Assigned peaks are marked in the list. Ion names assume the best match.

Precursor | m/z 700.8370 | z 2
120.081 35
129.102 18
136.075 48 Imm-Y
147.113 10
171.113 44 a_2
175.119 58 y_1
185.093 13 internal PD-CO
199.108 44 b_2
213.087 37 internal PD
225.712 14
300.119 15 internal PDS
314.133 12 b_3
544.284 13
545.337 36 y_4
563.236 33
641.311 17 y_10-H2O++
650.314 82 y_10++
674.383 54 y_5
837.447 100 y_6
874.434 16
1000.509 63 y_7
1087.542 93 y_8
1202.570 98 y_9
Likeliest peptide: TPDSYYEELKR [near certain]
Elemental formula: C62H93N15O22 | Error: -1.8 ppm | Protein: Aminotransferase class I/classII large domain-containing protein (LOC101251438, A0A3Q7IS73)

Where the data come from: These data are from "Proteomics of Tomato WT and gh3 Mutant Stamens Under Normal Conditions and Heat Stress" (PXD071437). The sample analysed here came from Solanum lycopersicum. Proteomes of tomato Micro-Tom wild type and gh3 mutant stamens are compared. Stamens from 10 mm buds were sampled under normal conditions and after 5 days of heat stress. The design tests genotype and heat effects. The sample: strain: Micro-Tom; material: stamens from 10 mm floral buds. Proteolytic enzyme: trypsin. The data come from Q Exactive.